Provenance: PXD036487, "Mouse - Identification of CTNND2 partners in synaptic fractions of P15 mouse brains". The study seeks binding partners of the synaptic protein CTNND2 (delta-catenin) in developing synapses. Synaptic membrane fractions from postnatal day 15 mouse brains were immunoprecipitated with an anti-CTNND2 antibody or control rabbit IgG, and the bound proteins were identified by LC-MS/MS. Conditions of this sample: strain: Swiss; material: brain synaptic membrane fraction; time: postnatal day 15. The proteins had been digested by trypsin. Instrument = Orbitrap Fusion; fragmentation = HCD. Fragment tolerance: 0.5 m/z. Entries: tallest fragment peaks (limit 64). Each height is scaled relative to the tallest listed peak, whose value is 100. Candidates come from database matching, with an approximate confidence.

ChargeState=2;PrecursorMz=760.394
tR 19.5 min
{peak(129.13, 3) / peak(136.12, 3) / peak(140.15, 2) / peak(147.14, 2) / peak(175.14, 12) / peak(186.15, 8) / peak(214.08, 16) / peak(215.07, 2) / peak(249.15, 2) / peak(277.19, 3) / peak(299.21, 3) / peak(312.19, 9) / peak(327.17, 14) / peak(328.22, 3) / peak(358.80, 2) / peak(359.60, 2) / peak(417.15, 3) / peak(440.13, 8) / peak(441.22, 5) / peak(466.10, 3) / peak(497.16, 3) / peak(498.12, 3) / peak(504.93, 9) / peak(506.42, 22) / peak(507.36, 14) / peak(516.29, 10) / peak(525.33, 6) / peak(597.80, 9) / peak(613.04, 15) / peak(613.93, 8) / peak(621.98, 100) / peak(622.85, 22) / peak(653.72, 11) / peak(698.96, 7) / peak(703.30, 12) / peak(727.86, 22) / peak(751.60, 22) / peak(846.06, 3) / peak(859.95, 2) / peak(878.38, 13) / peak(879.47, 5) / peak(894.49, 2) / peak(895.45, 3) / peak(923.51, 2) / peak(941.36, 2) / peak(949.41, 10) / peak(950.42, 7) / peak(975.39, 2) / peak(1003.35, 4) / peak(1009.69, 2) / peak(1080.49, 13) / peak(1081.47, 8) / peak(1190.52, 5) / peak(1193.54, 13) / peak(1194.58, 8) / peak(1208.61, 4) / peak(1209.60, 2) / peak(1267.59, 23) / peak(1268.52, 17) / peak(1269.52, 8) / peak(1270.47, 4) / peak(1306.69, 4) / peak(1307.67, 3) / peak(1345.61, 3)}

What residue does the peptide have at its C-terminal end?
That is arginine (R).

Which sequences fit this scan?
NVILMAHDGKEHR (prob. 99%)

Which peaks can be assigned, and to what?
175.14 -> y1; 186.15 -> a2; 214.08 -> b2; 299.21 -> a3; 312.19 -> y2; 327.17 -> b3; 441.22 -> y3; 653.72 -> y11++; 703.30 -> y12++; 751.60 -> parent-H2O++; 878.38 -> y7; 879.47 -> y7 isotope; 894.49 -> b8; 949.41 -> y8; 950.42 -> y8 isotope; 1080.49 -> y9; 1081.47 -> y9 isotope; 1190.52 -> b11-H2O; 1193.54 -> y10; 1194.58 -> y10 isotope; 1208.61 -> b11; 1209.60 -> b11 isotope; 1306.69 -> y11; 1307.67 -> y11 isotope; 1345.61 -> b12